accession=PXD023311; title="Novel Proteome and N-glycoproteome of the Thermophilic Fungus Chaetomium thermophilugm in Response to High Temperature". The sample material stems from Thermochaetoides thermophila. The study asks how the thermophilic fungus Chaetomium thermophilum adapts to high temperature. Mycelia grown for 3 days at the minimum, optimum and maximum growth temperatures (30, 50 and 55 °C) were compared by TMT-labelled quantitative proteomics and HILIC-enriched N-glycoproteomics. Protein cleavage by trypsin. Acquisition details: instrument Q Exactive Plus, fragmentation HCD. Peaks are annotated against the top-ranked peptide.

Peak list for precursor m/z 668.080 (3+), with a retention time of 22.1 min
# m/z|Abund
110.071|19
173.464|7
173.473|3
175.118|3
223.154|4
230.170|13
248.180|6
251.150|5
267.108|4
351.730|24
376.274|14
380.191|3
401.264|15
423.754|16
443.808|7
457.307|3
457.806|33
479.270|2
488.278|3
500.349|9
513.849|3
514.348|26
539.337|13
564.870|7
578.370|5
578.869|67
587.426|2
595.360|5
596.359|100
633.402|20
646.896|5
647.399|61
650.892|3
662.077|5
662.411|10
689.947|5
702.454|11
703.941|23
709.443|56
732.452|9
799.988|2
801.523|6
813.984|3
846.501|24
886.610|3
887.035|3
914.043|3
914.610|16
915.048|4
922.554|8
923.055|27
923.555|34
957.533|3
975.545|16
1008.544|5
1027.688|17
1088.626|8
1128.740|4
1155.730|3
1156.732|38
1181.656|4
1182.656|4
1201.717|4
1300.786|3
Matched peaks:
  110.071 immonium H
  223.154 int HL-CO
  230.170 tag ion
  251.150 int HL
  267.108 int EH
  351.730 b2++
  376.274 y1
  380.191 int IEH
  401.264 b3++
  423.754 y5++
  457.806 b4++
  479.270 y6-H2O++
  488.278 y6++
  514.348 b5++
  539.337 y2
  578.869 b6++
  587.426 b1
  596.359 y3
  647.399 b7++
  650.892 y9++
  662.077 parent-H2O+++
  662.411 parent-NH3+++
  702.454 b2
  703.941 b8++
  709.443 y4
  732.452 b9++
  801.523 b3
  813.984 b10++
  846.501 y5
  886.610 a4
  914.610 b4
  957.533 y6-H2O
  975.545 y6
  1027.688 b5
  1088.626 y7
  1128.740 a6
  1156.732 b6
  1201.717 y8
  1300.786 y9
Match: (+229.16)-K(+229.16)DVLIEHLGYK(+229.16)
Estimated confidence: confident
Modified residues: a TMT 6/10/11-plex tag on the N-terminus, a TMT 6/10/11-plex tag on K1 and a TMT 6/10/11-plex tag on K11 | Chemical formula: C85[13C]12H159N18[15N]3O23 | Theoretical neutral mass: 2001.2231 Da | Share of listed intensity explained: 79% | Bonds covered: 10 of 10 | Taxon: Chaetomium thermophilum | Stretches of unproven order: none